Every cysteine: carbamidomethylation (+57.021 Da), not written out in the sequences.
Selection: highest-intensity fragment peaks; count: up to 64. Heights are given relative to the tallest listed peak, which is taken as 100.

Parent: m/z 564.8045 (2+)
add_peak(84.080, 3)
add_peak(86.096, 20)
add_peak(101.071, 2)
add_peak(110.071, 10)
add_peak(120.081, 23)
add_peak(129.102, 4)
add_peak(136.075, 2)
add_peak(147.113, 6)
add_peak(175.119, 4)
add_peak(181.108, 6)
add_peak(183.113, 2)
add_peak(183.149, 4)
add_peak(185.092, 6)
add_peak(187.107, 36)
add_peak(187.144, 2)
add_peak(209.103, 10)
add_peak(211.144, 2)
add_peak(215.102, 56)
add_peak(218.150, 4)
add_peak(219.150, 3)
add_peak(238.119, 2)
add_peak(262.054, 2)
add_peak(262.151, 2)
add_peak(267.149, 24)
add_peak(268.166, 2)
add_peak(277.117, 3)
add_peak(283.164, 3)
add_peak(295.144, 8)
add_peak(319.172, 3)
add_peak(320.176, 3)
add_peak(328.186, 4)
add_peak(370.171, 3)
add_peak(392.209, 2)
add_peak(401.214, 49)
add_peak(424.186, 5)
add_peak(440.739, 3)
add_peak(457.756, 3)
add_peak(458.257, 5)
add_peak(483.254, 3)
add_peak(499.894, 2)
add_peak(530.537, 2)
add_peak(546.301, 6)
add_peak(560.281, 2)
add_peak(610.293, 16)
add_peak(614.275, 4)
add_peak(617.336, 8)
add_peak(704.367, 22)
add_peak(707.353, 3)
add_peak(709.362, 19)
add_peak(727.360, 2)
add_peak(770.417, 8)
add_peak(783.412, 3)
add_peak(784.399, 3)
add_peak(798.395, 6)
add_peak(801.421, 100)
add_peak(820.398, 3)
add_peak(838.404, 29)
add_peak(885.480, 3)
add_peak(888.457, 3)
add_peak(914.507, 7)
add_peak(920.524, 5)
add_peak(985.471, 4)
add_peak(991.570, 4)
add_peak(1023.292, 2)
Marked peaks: 175.119 -> y1+ +R, 262.151 -> y2+ +S, 319.172 -> y3+ +G, 546.301 -> y5+ +NL, 617.336 -> y6+ +A, 704.367 -> y7+ +S, 801.421 -> y8+ +P, 401.214 -> y8++, 914.507 -> y9+ +L, 457.756 -> y9++, 215.102 -> b2+ +DV, 328.186 -> b3+ +L, 783.412 -> y8-H2O+, 784.399 -> y8-NH3+, 392.209 -> y8-H2O++, 187.107 -> a2+, 183.149 -> LP-CO internal, 185.092 -> PS internal, 211.144 -> LP internal, 370.171 -> PSAN internal, 483.254 -> PSANL internal, 86.096 -> L/I immonium
Candidate: DVLPSANLGSR [near certain]
Error: +0.9 ppm
Explained intensity: 58%
Backbone bonds with an ion: 8 of 10
Residues the ladder does not order: D1-V2, N7-L8

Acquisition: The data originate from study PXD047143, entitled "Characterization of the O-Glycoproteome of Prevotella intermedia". The sample originates from Prevotella intermedia ATCC 25611 = DSM 20706. The enzyme used for digestion was trypsin. Recorded on Orbitrap Fusion Lumos.